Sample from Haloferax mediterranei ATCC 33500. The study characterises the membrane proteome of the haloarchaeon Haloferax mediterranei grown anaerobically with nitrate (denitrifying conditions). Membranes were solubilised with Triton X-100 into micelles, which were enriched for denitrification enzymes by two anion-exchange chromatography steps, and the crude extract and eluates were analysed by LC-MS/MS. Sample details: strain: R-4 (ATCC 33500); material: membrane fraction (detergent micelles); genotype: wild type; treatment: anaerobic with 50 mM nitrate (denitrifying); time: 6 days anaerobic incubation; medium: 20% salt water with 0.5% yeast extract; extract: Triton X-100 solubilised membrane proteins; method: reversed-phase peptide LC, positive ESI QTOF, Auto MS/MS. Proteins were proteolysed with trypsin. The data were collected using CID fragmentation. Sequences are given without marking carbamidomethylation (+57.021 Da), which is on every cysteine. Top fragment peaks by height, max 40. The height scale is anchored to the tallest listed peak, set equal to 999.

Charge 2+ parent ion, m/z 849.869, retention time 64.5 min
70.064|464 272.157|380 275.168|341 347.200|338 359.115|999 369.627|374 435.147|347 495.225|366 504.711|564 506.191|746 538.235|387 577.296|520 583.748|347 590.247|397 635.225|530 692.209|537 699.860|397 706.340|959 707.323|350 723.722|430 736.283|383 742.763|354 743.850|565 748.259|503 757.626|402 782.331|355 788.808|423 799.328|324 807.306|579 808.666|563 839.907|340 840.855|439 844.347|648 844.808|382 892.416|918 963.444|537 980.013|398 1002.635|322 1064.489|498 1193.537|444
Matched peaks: y3 (347.20), y5 (577.30), y6 (706.34), y7 (892.42), y8 (963.44), y9 (1064.49), y10 (1193.54), b4 (359.12), b5 (506.19), b6 (635.23), b7 (736.28), b8 (807.31), precursor-18^2 (840.86), int GDDF (435.15)
Plausible peptides:
1. AGDDFETAWEETTAR | 0.99
Explained intensity: 43%; Backbone bonds with an ion: 8 of 14; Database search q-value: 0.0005; Protein's organism: Haloferax mediterranei; Measured neutral mass: 1697.723 Da